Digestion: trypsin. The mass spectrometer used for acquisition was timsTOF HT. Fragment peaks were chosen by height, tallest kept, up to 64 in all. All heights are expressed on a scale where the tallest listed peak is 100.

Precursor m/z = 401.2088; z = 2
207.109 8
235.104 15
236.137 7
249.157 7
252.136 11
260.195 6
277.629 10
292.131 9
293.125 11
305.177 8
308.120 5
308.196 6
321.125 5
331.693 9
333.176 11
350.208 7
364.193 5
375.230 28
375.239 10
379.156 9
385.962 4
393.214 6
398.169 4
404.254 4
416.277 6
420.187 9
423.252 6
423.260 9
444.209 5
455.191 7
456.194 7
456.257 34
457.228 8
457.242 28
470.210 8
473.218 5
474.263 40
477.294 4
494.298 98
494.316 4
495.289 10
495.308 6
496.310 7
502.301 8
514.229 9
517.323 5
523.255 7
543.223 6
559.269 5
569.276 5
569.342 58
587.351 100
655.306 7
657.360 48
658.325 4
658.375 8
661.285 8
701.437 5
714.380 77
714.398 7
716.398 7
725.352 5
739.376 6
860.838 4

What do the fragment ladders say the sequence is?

The precursor appears at m/z 401.2088 with charge 2+; its neutral mass is 800.403 Da.

Series: y; read from: C-terminus; start: water plus a proton (19.018):
y2 260.195: +241.177 = a gap (could be K + L/I, in either order)
y3 423.260: +163.065 = Y
y4 494.298: +71.038 = A
y5 657.360: +163.062 = Y
y6 714.380: +57.020 = G
Beyond the last y ion, up to the whole peptide (MH+): 87.03 = S

b series from the N-terminal end, starting value H+ (1.007):
b? 308.120: +307.113 = a gap (could be C(+57.02) + F, in either order)
b? 379.156: +71.036 = A
b? 655.306: +276.150 = a gap (could be L/I + Y, in either order)
From the end of the b ladder to the whole peptide (MH+, less water): 128.09 = K

Joining the ladders at b 655.306 and y 260.195: 113.08 = L/I

Match = SGYAYIK, mass (calc.) = 800.407 Da. The masses do not tell L from I, so that choice is not read from the ladders.

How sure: near certain
What each peak is:
y2+	260.20
b3+	308.12
b4+	379.16
int. YAY	398.17
y3+	423.26
int. GYAY	455.19
y4+	494.30
b6+	655.31
y5+	657.36
y6+	714.38